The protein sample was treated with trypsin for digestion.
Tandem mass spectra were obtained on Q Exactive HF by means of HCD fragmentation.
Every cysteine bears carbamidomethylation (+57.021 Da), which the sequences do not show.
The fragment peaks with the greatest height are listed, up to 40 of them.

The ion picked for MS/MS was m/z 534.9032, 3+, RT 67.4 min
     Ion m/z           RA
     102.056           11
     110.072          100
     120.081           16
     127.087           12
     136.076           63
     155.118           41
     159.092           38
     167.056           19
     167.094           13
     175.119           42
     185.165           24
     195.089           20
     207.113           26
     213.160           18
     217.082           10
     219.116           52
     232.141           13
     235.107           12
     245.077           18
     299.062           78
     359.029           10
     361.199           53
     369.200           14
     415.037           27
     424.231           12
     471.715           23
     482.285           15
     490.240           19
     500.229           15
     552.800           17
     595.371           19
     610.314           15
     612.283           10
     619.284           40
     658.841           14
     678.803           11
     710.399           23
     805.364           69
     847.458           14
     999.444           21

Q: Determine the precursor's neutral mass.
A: Evaluating 3 × (m/z − 1.00728) gives 1601.688 Da.

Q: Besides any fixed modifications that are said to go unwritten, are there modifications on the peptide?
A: Yes (oxidation on M1).

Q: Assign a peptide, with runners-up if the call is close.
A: M[+15.9949]VDELGHWEEWR
Chance of being right: 99%

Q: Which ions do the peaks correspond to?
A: 102.056 = imm. E, 110.072 = imm. H, 159.092 = imm. W, 167.094 = GH-CO internal, 175.119 = y_1, 195.089 = GH internal, 217.082 = DE-CO internal, 219.116 = a_2, 245.077 = DE internal, 361.199 = y_2, 471.715 = y_6²⁺, 490.240 = y_3, 500.229 = y_7²⁺, 612.283 = y_9-H2O²⁺, 619.284 = y_4, 678.803 = y_10²⁺, 805.364 = y_5, 999.444 = y_7